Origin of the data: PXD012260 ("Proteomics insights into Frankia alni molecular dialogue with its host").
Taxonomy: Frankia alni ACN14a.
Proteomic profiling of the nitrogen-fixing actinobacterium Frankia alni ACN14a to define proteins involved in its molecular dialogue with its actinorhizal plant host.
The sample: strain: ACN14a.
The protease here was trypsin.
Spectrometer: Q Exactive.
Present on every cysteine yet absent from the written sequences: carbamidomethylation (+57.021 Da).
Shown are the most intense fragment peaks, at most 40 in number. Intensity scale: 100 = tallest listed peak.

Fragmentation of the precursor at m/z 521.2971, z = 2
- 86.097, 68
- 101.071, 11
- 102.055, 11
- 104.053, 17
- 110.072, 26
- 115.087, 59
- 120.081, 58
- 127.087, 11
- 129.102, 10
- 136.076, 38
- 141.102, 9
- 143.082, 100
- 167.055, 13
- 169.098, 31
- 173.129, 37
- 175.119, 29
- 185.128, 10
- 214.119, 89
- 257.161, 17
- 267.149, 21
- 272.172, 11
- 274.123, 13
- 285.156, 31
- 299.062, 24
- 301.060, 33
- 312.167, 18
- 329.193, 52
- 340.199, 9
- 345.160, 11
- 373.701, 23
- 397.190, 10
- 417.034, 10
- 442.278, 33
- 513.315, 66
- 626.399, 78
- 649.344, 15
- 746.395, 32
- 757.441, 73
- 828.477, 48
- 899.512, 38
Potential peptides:
  AAAAMLALGPR - very strong
PTMs: none
Precursor error: -0.4 ppm
Share of listed intensity explained: 68%
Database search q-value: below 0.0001
From protein: Bifunctional: hydroxy-methylpyrimidine kinase (HMP kinase) hydroxy-phosphomethylpyrimidine kinase (HMP-P kinase) (thiD, Q0RDL7)
Residues: 188-198
Precursor neutral mass: 1040.580 Da
Labelled peaks:
- 86.097, 68 <Imm-L/I>
- 101.071, 11 <?>
- 102.055, 11 <?>
- 104.053, 17 <Imm-M>
- 110.072, 26 <?>
- 115.087, 59 <a2>
- 120.081, 58 <?>
- 127.087, 11 <?>
- 129.102, 10 <?>
- 136.076, 38 <?>
- 141.102, 9 <?>
- 143.082, 100 <b2>
- 167.055, 13 <?>
- 169.098, 31 <?>
- 173.129, 37 <?>
- 175.119, 29 <y1>
- 185.128, 10 <internal-LA>
- 214.119, 89 <b3>
- 257.161, 17 <y5²⁺>
- 267.149, 21 <b4-H2O>
- 272.172, 11 <y2>
- 274.123, 13 <internal-AAM>
- 285.156, 31 <b4>
- 299.062, 24 <?>
- 301.060, 33 <?>
- 312.167, 18 <y3-NH3>
- 329.193, 52 <y3>
- 340.199, 9 <?>
- 345.160, 11 <internal-AAAM>
- 373.701, 23 <?>
- 397.190, 10 <?>
- 417.034, 10 <?>
- 442.278, 33 <y4>
- 513.315, 66 <y5>
- 626.399, 78 <y6>
- 649.344, 15 <?>
- 746.395, 32 <?>
- 757.441, 73 <y7>
- 828.477, 48 <y8>
- 899.512, 38 <y9>